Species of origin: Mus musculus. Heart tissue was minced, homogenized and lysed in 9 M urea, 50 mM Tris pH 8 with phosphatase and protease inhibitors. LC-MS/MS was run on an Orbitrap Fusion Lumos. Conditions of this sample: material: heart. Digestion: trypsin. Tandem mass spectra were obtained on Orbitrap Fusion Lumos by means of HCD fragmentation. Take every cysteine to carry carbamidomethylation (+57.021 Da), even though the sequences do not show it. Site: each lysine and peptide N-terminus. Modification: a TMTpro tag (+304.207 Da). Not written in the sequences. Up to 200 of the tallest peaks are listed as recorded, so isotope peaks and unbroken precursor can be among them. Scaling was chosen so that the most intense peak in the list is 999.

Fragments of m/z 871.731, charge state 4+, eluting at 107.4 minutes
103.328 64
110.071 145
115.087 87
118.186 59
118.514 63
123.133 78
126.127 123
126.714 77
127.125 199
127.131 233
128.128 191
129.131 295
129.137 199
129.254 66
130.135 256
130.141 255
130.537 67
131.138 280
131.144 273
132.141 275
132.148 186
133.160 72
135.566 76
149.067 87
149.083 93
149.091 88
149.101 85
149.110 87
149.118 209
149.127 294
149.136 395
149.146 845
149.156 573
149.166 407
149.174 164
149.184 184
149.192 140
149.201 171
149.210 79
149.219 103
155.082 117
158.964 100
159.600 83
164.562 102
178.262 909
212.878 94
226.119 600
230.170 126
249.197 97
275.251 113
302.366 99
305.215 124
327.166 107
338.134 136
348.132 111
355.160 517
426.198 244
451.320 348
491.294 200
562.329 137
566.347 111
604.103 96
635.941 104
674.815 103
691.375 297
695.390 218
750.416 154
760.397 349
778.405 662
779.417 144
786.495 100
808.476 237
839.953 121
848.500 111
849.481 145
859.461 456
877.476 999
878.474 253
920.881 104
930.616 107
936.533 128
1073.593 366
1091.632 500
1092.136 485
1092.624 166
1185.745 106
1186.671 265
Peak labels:
y(1) +K	451.320
y(2) +D	566.347
y(3) +E	695.390
y(4) +L	808.476
y(5) +Q	936.533
y(6) +H	1073.593
y(7) +L	1186.671
y(17)^2	1091.632
b(1) +W	491.294
b(2) +A	562.329
b(3) +E	691.375
b(4) +S	778.405
b(5) +V	877.476
y(12)-H2O^2	848.500
b(4)-H2O	760.397
b(5)-H2O	859.461
a(4)	750.416
a(5)	849.481
internal APG	226.119
internal PQE	355.160
internal PQEA	426.198
imm(H)	110.071
intact tag	305.215
reporter	126.127
reporter	127.125
reporter	127.131
reporter	128.128
reporter	129.131
reporter	129.137
reporter	130.135
reporter	130.141
reporter	131.138
reporter	131.144
reporter	132.141
reporter	132.148
b(5)+i	878.474
y(17)^2+i	1092.136
Peptide call: WAESVPQEAPGLSNTSLIILHQLEDK (prob. 99%)
PTMs: only the fixed ones; Share of listed intensity explained: 57%; From protein: Nuclear pore complex protein Nup133 (Nup133, Q8R0G9); Organism: Mus musculus; Neutral mass: 3482.895 Da; Order taken from the database: P6-A9, P10-I19